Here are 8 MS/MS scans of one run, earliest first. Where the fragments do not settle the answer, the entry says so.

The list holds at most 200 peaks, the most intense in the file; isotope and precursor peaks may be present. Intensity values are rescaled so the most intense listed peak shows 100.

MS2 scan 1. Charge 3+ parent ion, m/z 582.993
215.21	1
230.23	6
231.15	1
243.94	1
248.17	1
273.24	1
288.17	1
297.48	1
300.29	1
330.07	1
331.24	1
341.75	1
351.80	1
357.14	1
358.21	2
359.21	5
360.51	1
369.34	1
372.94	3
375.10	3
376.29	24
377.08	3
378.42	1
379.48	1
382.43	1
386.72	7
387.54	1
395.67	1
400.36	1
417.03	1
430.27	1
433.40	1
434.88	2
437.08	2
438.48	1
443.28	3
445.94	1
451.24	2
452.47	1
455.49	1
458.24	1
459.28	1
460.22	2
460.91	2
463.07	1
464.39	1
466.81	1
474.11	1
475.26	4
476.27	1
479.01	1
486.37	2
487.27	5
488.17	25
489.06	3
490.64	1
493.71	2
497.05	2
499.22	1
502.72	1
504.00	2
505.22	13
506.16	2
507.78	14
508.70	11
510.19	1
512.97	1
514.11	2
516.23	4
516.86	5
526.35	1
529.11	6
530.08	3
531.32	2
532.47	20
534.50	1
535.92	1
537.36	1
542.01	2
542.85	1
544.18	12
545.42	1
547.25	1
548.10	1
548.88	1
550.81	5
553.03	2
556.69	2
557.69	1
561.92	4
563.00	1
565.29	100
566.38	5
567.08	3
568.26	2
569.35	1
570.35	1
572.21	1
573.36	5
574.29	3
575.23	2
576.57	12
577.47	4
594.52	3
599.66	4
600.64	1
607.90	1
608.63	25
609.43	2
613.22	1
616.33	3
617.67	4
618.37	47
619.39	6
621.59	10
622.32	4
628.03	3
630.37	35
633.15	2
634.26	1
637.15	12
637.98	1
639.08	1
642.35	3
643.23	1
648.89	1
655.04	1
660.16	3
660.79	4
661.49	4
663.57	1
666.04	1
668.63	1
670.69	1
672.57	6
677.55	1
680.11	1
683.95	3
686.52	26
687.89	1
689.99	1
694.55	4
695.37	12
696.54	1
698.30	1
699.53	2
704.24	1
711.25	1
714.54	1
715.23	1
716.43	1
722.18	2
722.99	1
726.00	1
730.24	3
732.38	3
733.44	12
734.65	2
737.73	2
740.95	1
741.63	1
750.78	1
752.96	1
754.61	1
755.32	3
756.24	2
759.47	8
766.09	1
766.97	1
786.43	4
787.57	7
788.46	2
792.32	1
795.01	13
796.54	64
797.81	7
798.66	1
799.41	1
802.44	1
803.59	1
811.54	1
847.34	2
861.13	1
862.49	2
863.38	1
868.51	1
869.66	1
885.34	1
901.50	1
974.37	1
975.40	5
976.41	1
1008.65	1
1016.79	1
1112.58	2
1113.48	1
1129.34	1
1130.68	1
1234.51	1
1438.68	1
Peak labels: y1 at 376.29 | y8^2 at 630.37 | y9^2 at 695.37 | b2 at 488.17 | b7^2 at 565.29 | b8^2 at 622.32 | b9^2 at 686.52 | y2-NH3 at 487.27 | y8-H2O^2 at 621.59 | b4-H2O at 755.32 | a2 at 460.22 | b2 13C at 489.06 | b4-H2O 13C at 756.24
First choice: [TMT6plex]-EEERLLEN[Deamidated]QK[TMT6plex]
Certainty: 50%
Next best: [TMT6plex]-EEERLLENQ[Deamidated]K[TMT6plex], probability 20%; none of these, probability 30%

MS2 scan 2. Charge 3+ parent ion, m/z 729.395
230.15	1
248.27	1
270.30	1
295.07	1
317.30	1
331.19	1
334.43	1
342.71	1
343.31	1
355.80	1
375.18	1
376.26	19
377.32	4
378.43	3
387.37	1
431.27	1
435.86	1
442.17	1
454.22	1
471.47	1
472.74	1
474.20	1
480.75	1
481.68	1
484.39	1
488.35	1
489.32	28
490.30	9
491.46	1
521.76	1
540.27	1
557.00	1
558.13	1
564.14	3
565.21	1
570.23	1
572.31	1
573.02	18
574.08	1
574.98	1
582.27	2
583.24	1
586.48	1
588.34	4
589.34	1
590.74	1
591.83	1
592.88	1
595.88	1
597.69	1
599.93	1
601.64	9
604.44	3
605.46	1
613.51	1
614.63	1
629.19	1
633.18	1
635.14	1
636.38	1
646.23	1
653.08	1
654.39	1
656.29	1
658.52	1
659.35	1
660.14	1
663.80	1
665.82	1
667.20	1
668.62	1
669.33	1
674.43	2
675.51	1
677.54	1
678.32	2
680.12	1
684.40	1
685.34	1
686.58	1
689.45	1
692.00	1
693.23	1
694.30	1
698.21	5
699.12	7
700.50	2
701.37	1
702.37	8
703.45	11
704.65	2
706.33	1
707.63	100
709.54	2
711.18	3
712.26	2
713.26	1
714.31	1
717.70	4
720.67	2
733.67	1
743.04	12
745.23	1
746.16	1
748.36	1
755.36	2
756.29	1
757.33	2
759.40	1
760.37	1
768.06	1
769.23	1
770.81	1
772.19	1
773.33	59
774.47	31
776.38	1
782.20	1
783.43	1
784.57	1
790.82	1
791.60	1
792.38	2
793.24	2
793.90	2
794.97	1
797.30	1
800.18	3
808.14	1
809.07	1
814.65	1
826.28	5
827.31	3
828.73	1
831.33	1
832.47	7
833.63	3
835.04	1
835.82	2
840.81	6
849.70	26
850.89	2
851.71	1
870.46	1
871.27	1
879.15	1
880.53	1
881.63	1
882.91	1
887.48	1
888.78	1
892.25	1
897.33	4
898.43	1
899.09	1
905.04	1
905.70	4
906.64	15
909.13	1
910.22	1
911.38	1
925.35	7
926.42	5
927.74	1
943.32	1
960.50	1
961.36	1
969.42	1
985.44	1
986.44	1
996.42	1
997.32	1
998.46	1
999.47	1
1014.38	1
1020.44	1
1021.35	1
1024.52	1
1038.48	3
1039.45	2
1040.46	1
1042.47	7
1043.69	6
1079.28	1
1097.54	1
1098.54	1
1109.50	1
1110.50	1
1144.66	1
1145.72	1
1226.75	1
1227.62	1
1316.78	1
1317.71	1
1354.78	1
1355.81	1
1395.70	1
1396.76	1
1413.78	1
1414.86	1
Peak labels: y1 at 376.26 | y2 at 489.32 | y3 at 588.34 | y4 at 703.45 | y5 at 832.47 | y8^2 at 573.02 | y9^2 at 601.64 | y11^2 at 707.63 | y12^2 at 743.04 | y13^2 at 793.90 | b5 at 702.37 | b6 at 773.33 | b9 at 1042.47 | a5 at 674.43 | b15^2 or y14^2 at 849.70 | y1 13C at 377.32 | y2 13C at 490.30 | y3 13C at 589.34 | b6 13C at 774.47 | y5 13C at 833.63
First choice: [TMT6plex]-SNGLTAPN[Deamidated]GPSQEDVIK[TMT6plex]
Certainty: 95%
Next best: none

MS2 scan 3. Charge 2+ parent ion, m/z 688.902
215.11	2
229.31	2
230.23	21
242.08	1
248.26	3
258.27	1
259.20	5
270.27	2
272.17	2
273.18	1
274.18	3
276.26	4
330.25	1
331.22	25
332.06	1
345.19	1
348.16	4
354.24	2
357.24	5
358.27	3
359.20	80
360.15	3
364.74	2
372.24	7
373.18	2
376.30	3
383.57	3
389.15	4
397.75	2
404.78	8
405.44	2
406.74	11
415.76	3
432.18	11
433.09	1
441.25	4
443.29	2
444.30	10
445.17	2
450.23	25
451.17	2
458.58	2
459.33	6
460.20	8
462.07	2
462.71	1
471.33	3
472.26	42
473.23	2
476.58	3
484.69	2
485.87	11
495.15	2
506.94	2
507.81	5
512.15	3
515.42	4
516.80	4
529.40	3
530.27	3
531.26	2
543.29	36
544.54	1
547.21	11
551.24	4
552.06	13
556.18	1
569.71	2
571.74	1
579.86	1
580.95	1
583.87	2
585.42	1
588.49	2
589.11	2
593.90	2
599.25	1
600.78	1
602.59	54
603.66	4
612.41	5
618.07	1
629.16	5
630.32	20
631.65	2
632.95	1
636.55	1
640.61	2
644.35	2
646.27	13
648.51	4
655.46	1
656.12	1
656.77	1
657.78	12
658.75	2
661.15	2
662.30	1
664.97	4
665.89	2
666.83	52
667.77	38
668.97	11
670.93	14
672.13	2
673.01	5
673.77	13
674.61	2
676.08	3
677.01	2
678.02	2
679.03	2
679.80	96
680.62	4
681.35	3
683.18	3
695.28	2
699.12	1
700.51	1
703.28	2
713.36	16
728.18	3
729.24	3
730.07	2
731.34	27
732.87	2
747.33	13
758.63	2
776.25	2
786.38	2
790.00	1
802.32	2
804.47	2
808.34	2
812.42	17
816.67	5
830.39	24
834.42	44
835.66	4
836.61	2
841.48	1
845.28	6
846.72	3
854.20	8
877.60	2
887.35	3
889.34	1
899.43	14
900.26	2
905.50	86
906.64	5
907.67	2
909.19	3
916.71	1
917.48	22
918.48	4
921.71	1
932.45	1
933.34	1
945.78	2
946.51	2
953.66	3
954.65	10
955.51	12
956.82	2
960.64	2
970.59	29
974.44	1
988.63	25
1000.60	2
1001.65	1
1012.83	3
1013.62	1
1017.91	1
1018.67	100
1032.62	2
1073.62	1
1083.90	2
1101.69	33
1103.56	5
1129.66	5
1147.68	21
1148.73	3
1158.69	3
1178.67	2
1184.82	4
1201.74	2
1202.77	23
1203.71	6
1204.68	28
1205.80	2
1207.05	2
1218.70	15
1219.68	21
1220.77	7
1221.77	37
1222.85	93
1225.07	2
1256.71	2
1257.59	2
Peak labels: y2 at 276.26 | y3 at 389.15 | y4 at 460.20 | y5 at 547.21 | y6 at 646.27 | y7 at 747.33 | y8 at 834.42 | y9 at 905.50 | y10 at 1018.67 | b1 at 359.20 | b2 at 472.26 | b3 at 543.29 | b4 at 630.32 | b5 at 731.34 | b6 at 830.39 | b7 at 917.48 | b8 at 988.63 | b9 at 1101.69 | b10 at 1202.77 | y3-NH3 at 372.24 | y10-H2O at 1000.60 | b4-H2O at 612.41 | b5-H2O at 713.36 | b6-H2O at 812.42 | b7-H2O at 899.43 | b8-H2O at 970.59 | a1 at 331.22 | a2 at 444.30 | prec-H2O^2 at 679.80 | b1 13C at 360.15 | y3-NH3 13C at 373.18 | b2 13C at 473.23 | b7-H2O 13C at 900.26 | y9 13C at 906.64 | b7 13C at 918.48 | y10-H2O 13C at 1001.65 | b10 13C at 1203.71
First choice: [TMT6plex]-EIASTVSALTR
Certainty: 99%
Next best: none

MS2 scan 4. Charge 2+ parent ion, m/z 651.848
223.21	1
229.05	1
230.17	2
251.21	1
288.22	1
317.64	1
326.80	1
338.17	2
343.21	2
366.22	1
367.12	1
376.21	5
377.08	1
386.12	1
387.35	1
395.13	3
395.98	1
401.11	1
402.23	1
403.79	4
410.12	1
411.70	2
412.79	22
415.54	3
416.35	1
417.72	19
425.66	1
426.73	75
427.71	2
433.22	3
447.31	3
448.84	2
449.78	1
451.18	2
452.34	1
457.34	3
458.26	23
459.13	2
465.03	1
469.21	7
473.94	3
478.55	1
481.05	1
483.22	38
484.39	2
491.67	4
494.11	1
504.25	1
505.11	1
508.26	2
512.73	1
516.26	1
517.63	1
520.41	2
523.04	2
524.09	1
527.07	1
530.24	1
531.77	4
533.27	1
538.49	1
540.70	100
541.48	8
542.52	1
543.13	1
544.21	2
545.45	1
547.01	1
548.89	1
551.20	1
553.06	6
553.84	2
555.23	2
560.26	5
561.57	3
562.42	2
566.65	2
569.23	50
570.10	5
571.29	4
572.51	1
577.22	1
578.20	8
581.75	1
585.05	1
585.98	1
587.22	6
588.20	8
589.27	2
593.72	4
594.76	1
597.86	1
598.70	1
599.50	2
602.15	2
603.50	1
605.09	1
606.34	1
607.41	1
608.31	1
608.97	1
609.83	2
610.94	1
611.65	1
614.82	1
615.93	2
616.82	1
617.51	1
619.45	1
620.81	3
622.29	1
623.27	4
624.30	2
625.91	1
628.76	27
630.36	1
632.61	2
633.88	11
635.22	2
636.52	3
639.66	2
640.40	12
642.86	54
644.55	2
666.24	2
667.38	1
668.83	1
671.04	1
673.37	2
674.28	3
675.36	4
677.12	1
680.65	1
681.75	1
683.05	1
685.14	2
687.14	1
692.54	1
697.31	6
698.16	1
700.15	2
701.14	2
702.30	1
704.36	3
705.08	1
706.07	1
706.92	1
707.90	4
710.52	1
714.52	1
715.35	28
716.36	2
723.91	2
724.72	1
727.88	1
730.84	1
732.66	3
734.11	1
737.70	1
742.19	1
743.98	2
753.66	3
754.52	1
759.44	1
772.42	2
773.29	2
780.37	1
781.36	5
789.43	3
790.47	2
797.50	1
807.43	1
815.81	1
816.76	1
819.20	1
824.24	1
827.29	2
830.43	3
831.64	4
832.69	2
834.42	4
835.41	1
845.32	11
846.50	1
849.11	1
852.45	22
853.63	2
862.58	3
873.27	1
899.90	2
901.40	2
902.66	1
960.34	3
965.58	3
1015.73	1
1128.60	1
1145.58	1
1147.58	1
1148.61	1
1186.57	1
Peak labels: y4 at 451.18 | y5 at 588.20 | y6 at 675.36 | y8 at 845.32 | y9 at 960.34 | b1 at 343.21 | b2 at 458.26 | b5 at 715.35 | b6 at 852.45 | b6^2 at 426.73 | b7 at 965.58 | b7^2 at 483.22 | b8^2 at 540.70 | b9^2 at 569.23 | y4-H2O at 433.22 | b5-H2O at 697.31 | b6-H2O at 834.42 | b6-H2O^2 at 417.72 | prec-H2O^2 at 642.86 | b2 13C at 459.13 | y5 13C at 589.27 | b5-H2O 13C at 698.16 | b5 13C at 716.36 | b6-H2O 13C at 835.41 | y8 13C at 846.50 | b6 13C at 853.63
First choice: [TMT6plex]-IDLGSHIDGF
Certainty: 99%
Next best: none

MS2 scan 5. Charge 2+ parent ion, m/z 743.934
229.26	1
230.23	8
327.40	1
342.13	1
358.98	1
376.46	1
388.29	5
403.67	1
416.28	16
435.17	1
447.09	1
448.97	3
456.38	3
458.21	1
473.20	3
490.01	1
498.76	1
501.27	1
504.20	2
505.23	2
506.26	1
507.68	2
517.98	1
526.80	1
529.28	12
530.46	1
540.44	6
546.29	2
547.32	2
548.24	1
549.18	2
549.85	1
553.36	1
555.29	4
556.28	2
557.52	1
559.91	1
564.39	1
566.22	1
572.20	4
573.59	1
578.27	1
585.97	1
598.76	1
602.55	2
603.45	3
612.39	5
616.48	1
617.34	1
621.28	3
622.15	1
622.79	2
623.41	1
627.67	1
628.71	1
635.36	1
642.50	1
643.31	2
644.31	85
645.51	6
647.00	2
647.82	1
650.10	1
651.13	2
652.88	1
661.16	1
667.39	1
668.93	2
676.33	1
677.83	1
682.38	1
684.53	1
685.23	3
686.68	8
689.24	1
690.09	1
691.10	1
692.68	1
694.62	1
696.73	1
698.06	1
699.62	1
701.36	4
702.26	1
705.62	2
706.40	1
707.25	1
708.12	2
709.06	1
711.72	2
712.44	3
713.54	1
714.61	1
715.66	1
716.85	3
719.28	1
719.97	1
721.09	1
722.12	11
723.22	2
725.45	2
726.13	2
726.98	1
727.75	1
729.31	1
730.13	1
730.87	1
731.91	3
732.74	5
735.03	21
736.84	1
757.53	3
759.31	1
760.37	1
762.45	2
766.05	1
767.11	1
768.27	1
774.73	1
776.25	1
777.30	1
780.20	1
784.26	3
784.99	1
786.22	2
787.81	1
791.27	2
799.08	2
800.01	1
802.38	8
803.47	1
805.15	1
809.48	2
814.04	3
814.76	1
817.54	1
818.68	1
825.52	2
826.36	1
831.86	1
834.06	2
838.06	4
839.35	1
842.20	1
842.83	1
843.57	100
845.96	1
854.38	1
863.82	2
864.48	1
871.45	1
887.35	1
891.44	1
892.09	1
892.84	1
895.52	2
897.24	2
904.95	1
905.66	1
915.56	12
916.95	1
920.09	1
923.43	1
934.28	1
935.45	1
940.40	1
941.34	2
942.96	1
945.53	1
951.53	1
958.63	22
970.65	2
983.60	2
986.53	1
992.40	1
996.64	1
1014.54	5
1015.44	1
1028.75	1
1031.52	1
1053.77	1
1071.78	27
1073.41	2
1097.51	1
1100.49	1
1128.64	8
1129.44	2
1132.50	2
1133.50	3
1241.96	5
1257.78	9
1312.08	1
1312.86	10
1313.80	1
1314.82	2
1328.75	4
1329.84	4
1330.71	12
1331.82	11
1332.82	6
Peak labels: y4 at 473.20 | y8 at 843.57 | y9 at 958.63 | y10 at 1071.78 | b1 at 416.28 | b2 at 529.28 | b3 at 644.31 | b4 at 701.36 | b5 at 802.38 | b6 at 915.56 | b7 at 1014.54 | b8 at 1128.64 | b10 at 1312.86 | y4-NH3 at 456.38 | y5-NH3 at 555.29 | a1 at 388.29 | prec-H2O^2 at 735.03 | b2 13C at 530.46 | b3 13C at 645.51 | b4 13C at 702.26 | b5 13C at 803.47 | b7 13C at 1015.44 | b8 13C at 1129.44 | b10 13C at 1313.80
First choice: [TMT6plex]-WLN[Deamidated]GTLVNIAR
Certainty: 99%
Next best: none

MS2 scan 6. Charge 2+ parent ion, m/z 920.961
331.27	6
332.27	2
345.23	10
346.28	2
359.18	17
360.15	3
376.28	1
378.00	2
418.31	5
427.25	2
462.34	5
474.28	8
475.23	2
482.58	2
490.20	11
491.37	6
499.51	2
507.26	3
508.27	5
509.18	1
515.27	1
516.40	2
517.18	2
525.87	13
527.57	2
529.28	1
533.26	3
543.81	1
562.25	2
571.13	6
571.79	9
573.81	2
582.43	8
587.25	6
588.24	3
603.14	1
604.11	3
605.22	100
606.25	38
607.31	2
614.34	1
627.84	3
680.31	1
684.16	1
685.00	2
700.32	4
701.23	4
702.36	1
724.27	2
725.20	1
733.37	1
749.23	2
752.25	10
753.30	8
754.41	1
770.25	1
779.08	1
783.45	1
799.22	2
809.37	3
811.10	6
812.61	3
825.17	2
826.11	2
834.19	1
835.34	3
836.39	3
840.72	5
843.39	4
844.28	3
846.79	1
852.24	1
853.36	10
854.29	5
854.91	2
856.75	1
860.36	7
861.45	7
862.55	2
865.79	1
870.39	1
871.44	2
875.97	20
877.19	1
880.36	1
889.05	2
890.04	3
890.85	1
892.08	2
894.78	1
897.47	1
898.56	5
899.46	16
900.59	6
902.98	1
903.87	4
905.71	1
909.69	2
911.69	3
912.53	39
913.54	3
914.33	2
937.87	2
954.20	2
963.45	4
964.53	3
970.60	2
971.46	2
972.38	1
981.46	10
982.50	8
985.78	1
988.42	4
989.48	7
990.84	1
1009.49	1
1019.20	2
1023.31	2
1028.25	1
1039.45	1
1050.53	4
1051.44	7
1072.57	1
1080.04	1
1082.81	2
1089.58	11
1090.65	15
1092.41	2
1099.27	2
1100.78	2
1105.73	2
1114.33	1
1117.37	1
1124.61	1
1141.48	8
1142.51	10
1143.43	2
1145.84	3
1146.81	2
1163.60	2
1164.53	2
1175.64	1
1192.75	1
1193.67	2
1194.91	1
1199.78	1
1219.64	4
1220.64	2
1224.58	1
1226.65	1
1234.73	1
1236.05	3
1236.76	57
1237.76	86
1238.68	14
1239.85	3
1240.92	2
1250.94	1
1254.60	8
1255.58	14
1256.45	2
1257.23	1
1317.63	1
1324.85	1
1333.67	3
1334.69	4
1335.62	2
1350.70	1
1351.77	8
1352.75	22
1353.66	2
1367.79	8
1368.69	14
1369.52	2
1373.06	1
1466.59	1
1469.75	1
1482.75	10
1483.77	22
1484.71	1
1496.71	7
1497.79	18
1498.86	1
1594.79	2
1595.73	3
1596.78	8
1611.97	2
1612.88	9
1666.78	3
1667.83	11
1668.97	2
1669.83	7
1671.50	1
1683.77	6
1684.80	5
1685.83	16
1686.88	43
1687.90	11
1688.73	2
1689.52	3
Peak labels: y3 at 345.23 | y4 at 474.28 | y7 at 860.36 | y8 at 988.42 | y9 at 1089.58 | y10 at 1236.76 | y11 at 1351.77 | y12 at 1482.75 | b1 at 359.18 | b2 at 490.20 | b3 at 605.22 | b4 at 752.25 | b5 at 853.36 | b6 at 981.46 | b7 at 1141.48 | b8 at 1254.60 | b9 at 1367.79 | b10 at 1496.71 | b11 at 1595.73 | b12 at 1666.78 | y7-NH3 at 843.39 | y8-NH3 at 971.46 | y10-NH3 at 1219.64 | y11-H2O at 1333.67 | y11-NH3 at 1334.69 | b5-H2O at 835.34 | b6-H2O at 963.45 | a1 at 331.27 | a2 at 462.34 | b1 13C at 360.15 | y4 13C at 475.23 | b3 13C at 606.25 | b5 13C at 854.29 | y8-NH3 13C at 972.38 | y10-NH3 13C at 1220.64 | y11-NH3 13C at 1335.62
First choice: [TMT6plex]-EMDFTQC[Carbamidomethyl]LIEVAR
Certainty: 99%
Next best: none

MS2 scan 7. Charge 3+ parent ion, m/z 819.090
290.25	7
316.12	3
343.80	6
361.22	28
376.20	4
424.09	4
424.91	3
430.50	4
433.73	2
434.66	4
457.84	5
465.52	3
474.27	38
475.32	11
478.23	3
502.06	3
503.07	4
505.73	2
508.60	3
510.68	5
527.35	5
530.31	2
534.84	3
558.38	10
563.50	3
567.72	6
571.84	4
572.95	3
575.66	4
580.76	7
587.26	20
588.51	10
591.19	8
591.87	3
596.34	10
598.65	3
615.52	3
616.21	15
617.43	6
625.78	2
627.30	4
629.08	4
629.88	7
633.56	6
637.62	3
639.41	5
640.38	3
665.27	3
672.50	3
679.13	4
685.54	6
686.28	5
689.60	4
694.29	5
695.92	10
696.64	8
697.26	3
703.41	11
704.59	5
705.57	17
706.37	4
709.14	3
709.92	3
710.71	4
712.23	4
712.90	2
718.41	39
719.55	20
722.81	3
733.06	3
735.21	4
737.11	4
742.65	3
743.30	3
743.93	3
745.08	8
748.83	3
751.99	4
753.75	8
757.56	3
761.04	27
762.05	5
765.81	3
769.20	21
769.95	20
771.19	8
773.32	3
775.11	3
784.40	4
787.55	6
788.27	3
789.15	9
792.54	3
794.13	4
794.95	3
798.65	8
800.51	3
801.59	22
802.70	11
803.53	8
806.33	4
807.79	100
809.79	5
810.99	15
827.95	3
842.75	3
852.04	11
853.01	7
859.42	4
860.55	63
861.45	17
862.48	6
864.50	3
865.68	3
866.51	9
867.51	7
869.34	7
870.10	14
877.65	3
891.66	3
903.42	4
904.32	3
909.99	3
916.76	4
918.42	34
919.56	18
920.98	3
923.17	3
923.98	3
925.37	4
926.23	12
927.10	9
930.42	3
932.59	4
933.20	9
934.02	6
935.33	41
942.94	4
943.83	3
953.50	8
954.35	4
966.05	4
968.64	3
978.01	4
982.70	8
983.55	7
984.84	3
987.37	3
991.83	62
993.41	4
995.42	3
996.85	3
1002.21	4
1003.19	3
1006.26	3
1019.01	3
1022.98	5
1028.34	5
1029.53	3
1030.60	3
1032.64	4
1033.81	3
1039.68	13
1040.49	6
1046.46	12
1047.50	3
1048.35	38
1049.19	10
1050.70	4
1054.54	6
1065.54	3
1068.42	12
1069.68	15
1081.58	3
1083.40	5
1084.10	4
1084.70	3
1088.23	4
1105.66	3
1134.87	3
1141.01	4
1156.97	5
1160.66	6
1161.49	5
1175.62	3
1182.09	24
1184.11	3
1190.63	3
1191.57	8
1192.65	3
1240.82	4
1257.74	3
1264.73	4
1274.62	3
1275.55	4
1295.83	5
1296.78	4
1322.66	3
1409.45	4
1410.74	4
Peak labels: y3 at 361.22 | y4 at 474.27 | y5 at 587.26 | y6 at 718.41 | y8 at 918.42 | y9 at 1046.46 | y10 at 1160.66 | y11 at 1274.62 | b3 at 616.21 | b4 at 703.41 | b5 at 866.51 | b6 at 953.50 | b7 at 1068.42 | b10^2 at 705.57 | b11^2 at 769.20 | b14^2 at 935.33 | b15^2 at 991.83 | b16^2 at 1048.35 | b12-H2O^2 at 810.99 | b13-H2O^2 at 860.55 | b4 13C at 704.59 | y6 13C at 719.55 | y8 13C at 919.56 | b6 13C at 954.35 | y9 13C at 1047.50 | y10 13C at 1161.49
First choice: [TMT6plex]-C[Carbamidomethyl]ILSYSDLNNQTVMIIAN[Deamidated]R
Certainty: 95%
Next best: none

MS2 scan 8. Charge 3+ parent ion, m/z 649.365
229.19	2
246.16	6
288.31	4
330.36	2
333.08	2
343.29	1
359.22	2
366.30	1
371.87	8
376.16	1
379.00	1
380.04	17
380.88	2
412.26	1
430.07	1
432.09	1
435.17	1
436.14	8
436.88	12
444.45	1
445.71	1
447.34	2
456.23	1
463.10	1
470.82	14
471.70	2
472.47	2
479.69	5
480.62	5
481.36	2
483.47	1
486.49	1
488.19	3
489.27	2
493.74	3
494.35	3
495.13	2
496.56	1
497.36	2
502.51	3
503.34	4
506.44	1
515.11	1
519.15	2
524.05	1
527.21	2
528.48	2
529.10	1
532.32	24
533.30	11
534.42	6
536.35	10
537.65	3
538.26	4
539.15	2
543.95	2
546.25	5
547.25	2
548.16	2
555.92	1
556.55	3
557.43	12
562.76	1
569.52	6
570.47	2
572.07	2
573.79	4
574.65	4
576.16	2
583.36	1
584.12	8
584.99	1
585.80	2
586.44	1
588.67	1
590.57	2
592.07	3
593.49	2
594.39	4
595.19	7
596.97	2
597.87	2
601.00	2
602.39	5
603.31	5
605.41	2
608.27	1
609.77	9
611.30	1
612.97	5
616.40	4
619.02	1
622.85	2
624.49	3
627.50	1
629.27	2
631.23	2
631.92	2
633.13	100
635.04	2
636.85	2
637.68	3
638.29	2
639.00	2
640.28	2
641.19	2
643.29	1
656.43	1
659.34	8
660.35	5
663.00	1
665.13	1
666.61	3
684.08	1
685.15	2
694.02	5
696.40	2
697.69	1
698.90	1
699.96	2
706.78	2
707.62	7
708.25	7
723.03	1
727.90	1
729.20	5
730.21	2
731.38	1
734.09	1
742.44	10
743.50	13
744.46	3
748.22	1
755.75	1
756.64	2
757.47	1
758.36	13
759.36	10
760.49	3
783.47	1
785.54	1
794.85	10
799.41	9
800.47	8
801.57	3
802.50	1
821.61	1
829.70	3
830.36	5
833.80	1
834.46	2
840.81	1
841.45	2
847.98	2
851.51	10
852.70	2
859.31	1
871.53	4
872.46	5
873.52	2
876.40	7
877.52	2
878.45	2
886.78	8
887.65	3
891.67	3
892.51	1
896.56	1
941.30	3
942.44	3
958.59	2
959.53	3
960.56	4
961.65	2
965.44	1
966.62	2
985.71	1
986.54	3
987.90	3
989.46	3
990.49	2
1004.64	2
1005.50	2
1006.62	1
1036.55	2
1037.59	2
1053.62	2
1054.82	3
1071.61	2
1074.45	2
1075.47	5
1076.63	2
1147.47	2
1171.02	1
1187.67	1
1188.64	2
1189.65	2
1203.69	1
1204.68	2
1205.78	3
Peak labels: y4 at 532.32 | y6 at 742.44 | y7 at 799.41 | y8 at 959.53 | b3 at 546.25 | b4 at 659.34 | b5 at 758.36 | b6 at 871.53 | b7 at 986.54 | y4 13C at 533.30 | b4 13C at 660.35
First choice: [TMT6plex]-STQLVLDC[Carbamidomethyl]GPLPFLR picked at isotope +1
Certainty: 90%
Next best: none

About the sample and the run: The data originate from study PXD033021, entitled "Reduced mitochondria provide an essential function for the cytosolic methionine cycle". Source organism: Paratrimastix pyriformis. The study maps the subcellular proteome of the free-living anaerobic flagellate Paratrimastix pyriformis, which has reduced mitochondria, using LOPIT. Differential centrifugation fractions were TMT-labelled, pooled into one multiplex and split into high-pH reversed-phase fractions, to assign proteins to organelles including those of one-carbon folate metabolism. Sample conditions: material: cells; tmt channels: differential centrifugation subcellular fractions (LOPIT). Digestion: trypsin. MS instrument: Orbitrap Fusion | fragmentation: CID. Fragments were measured at unit resolution, so match them within 0.5 m/z.